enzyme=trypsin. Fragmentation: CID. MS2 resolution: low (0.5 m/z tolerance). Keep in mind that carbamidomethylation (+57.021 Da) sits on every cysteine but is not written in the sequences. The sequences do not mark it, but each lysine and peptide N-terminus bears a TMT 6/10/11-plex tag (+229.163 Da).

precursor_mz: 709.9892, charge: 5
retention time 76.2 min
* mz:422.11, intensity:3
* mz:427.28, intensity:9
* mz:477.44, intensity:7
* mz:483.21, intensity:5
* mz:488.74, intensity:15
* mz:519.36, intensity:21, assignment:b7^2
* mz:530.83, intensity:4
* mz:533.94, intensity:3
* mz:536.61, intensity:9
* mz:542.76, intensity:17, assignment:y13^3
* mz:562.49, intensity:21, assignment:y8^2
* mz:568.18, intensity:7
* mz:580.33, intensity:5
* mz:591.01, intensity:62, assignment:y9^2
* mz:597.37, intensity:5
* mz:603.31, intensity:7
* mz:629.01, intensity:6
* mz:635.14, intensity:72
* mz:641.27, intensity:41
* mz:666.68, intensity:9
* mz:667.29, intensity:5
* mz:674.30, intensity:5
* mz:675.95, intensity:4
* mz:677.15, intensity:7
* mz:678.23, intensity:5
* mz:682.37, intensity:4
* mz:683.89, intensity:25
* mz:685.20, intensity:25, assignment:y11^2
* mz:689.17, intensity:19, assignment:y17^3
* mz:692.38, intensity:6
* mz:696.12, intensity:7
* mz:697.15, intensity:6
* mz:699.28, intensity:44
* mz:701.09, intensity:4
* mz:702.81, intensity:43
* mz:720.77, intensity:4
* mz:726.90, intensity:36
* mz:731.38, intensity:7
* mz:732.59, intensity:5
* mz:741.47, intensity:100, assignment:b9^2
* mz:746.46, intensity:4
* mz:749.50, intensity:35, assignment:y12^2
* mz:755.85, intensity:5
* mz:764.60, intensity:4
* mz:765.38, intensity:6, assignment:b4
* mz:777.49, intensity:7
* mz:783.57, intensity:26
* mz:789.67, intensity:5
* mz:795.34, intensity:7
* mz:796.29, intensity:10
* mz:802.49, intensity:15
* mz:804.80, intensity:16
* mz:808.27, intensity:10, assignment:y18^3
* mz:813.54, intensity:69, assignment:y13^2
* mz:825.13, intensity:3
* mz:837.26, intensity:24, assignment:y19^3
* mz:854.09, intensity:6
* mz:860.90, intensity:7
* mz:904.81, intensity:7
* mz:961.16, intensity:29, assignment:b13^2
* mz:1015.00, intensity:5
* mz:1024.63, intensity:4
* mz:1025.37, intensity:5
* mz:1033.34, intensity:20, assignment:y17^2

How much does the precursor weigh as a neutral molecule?
3544.910 Da, calculated as (m/z − 1.00728) × 5.

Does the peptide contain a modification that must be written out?
None to report.

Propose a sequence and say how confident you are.
ICDFSNASKPQTIQESTGGIVEVLHK (prob. 99%)